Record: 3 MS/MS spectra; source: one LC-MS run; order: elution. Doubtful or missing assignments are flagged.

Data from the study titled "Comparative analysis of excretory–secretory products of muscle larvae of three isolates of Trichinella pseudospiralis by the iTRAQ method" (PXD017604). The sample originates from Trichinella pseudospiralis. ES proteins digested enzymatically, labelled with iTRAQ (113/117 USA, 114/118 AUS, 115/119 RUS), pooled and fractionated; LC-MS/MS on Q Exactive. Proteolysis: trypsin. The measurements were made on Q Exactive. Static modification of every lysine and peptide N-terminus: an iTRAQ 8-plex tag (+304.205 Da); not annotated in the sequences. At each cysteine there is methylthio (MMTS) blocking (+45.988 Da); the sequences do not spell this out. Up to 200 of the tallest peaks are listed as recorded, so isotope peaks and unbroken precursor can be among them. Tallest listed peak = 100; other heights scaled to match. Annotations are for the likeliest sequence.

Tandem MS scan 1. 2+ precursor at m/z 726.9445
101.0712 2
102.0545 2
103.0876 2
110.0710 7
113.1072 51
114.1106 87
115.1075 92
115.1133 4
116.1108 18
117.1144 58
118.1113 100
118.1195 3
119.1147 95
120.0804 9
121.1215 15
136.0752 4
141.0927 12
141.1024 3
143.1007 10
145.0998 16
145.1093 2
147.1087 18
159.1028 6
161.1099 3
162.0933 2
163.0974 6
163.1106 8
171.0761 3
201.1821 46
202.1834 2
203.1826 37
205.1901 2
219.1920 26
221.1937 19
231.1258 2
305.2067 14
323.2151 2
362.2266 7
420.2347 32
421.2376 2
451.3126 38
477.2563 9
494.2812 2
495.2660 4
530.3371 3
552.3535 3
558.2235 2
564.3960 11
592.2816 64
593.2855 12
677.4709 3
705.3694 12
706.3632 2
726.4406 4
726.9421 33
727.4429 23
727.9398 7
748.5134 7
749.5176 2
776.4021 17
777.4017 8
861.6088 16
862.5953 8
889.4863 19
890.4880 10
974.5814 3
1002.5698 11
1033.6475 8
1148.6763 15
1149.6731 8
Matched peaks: 451.3126 y1+, 564.3960 y2+, 748.5134 y4+, 861.6088 y5+, 1033.6475 y7+, 420.2347 b1+, 477.2563 b2+, 592.2816 b3+, 705.3694 b4+, 776.4021 b5+, 889.4863 b6+, 1002.5698 b7+, 726.9421 prec++, 113.1072 reporter ion, 114.1106 reporter ion, 115.1075 reporter ion, 115.1133 reporter ion, 116.1108 reporter ion, 117.1144 reporter ion, 118.1113 reporter ion, 118.1195 reporter ion, 119.1147 reporter ion, 121.1215 reporter ion, 421.2376 b1+ isotope, 593.2855 b3+ isotope, 727.4429 prec++ isotope, 727.9398 prec++ 2nd isotope, 749.5176 y4+ isotope, 777.4017 b5+ isotope, 890.4880 b6+ isotope
ID: DGN(deam)IALIK
Estimated confidence: 99%

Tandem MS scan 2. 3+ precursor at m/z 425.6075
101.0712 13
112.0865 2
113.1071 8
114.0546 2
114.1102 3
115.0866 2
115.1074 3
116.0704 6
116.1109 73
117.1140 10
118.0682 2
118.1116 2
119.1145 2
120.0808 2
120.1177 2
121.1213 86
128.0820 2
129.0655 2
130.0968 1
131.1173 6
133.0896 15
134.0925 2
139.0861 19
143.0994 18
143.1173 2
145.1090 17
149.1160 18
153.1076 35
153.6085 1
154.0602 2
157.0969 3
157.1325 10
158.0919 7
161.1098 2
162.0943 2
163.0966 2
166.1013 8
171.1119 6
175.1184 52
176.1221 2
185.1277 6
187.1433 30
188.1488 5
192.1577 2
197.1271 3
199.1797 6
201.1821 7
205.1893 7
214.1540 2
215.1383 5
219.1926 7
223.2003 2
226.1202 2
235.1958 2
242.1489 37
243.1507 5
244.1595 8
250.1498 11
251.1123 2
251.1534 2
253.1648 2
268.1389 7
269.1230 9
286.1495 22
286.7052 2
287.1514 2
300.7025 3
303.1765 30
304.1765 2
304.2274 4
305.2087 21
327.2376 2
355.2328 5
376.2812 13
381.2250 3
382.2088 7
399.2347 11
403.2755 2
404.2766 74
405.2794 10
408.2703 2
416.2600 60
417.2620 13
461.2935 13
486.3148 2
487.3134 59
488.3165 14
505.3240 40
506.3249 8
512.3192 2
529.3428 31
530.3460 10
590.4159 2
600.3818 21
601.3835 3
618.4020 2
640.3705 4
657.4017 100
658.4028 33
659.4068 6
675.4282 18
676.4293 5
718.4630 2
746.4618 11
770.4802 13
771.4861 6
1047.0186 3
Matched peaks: 175.1184 y1+, 303.1765 y2+, 416.2600 y3+, 529.3428 y4+, 600.3818 y5+, 657.4017 y6+, 770.4802 y7+, 404.2766 b1+, 505.3240 b2+, 618.4020 b3+, 675.4282 b4+, 746.4618 b5+, 158.0919 y1-NH3+, 286.1495 y2-NH3+, 399.2347 y3-NH3+, 512.3192 y4-NH3+, 640.3705 y6-NH3+, 487.3134 b2-H2O+, 376.2812 a1+, 590.4159 a3+, 129.0655 internal GA, 143.1173 internal LG-CO, 157.1325 internal AI-CO, 171.1119 internal LG, 185.1277 internal AI, 187.1433 internal TL-CO, 197.1271 internal TL-H2O, 214.1540 internal LQ-CO, 215.1383 internal TL, 242.1489 internal LQ, 355.2328 internal ILQ, 101.0712 Imm-Q, 112.0865 Imm-R-NH3, 305.2087 cleaved tag, 113.1071 reporter ion, 114.1102 reporter ion, 115.1074 reporter ion, 116.1109 reporter ion, 117.1140 reporter ion, 118.1116 reporter ion, 119.1145 reporter ion, 120.1177 reporter ion, 121.1213 reporter ion, 176.1221 y1+ isotope, 188.1488 internal TL-CO isotope, 243.1507 internal LQ isotope, 287.1514 y2-NH3+ isotope, 304.1765 y2+ isotope, 405.2794 b1+ isotope, 417.2620 y3+ isotope, 488.3165 b2-H2O+ isotope, 506.3249 b2+ isotope, 530.3460 y4+ isotope, 601.3835 y5+ isotope, 658.4028 y6+ isotope, 659.4068 y6+ 2nd isotope, 676.4293 b4+ isotope, 771.4861 y7+ isotope
ID: VTLGAILQR
Estimated confidence: 75%

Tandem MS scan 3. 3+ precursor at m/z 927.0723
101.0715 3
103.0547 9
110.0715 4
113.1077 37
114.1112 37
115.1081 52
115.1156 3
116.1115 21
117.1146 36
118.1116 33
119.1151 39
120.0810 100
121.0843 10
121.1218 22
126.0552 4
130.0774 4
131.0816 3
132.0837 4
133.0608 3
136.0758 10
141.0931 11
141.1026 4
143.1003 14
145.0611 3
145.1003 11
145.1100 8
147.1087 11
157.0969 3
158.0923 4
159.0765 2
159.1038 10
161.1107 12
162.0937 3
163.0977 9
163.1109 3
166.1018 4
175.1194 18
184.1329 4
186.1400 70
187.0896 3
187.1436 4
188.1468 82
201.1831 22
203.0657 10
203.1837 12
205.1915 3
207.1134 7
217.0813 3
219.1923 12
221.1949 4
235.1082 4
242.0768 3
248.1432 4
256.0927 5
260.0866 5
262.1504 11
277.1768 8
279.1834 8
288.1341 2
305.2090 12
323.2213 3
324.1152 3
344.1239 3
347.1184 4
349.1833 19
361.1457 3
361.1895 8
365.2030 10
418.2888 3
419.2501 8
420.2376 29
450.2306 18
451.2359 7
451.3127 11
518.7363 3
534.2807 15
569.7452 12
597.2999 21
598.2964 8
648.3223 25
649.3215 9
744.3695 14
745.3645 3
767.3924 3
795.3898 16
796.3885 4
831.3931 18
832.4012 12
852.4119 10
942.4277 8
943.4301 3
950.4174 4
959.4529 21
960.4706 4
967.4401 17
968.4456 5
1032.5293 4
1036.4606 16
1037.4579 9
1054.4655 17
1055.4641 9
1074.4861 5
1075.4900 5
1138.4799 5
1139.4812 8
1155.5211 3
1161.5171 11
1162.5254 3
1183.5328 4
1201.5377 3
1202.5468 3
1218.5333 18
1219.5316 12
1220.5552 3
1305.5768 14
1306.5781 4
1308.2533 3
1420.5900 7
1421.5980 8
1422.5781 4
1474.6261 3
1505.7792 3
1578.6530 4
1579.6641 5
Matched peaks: 175.1194 y1+, 262.1504 y2+, 349.1833 y3+, 450.2306 y4+, 597.2999 y5+, 744.3695 y6+, 831.3931 y7+, 959.4529 y8+, 1074.4861 y9+, 1161.5171 y10+, 1218.5333 y11+, 1305.5768 y12+, 1420.5900 y13+, 1578.6530 y15+, 420.2376 b1+, 534.2807 b2+, 648.3223 b3+, 795.3898 b4+, 852.4119 b5+, 967.4401 b6+, 1054.4655 b7+, 1201.5377 b8+, 1474.6261 b11+, 158.0923 y1-NH3+, 942.4277 y8-NH3+, 950.4174 b6-NH3+, 1036.4606 b7-H2O+, 1183.5328 b8-H2O+, 767.3924 a4+, 131.0816 internal GT-CO, 145.0611 internal SG, 159.0765 internal GT, 203.0657 internal DS, 207.1134 internal SF-CO, 217.0813 internal TD, 235.1082 internal SF, 242.0768 internal GDS-H2O, 260.0866 internal GDS, 347.1184 internal DSGS, 101.0715 Imm-Q, 305.2090 cleaved tag, 113.1077 reporter ion, 114.1112 reporter ion, 115.1081 reporter ion, 115.1156 reporter ion, 116.1115 reporter ion, 117.1146 reporter ion, 118.1116 reporter ion, 119.1151 reporter ion, 121.1218 reporter ion, 451.2359 y4+ isotope, 649.3215 b3+ isotope, 796.3885 b4+ isotope, 832.4012 y7+ isotope, 943.4301 y8-NH3+ isotope, 968.4456 b6+ isotope, 1037.4579 b7-H2O+ isotope, 1055.4641 b7+ isotope, 1075.4900 y9+ isotope, 1162.5254 y10+ isotope, 1202.5468 b8+ isotope, 1219.5316 y11+ isotope, 1306.5781 y12+ isotope, 1421.5980 y13+ isotope, 1579.6641 y15+ isotope
ID: N(deam)NNFGDSFGTDSGSDQSFFTSSR
Estimated confidence: 60%
Alternative assignments: NN(deam)NFGDSFGTDSGSDQSFFTSSR - 40%